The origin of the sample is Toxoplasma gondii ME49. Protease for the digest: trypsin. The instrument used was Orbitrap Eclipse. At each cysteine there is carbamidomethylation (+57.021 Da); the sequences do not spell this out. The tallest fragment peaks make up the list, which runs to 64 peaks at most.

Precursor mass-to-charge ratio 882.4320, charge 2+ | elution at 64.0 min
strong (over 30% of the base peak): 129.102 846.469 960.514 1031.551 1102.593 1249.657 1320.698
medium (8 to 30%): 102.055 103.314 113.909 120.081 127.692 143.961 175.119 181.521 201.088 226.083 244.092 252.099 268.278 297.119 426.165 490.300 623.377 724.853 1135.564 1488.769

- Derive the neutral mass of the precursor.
  The calculation (m/z − 1.00728) × 2 returns 1762.849 Da.

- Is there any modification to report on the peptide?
  Nope.

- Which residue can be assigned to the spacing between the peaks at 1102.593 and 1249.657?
  The gap comes to 147.064. The residue that fits is phenylalanine (F), residue mass 147.068.

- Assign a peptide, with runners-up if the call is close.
  ENAEAFAANGGIETTIR
Posterior probability: 0.99

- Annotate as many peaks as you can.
  y(11) 1102.593 | y(12) 1249.657 | y(10) 1031.551 | y(13) 1320.698 | y(9) 960.514 | y(8) 846.469 | y(1) 175.119 | b(3)-H2O 297.119 | y(4) 490.300 | b(4)-H2O 426.165 | Imm-F 120.081 | b(2) 244.092 | internal AE 201.088 | b(2)-H2O 226.083 | a(1) 102.055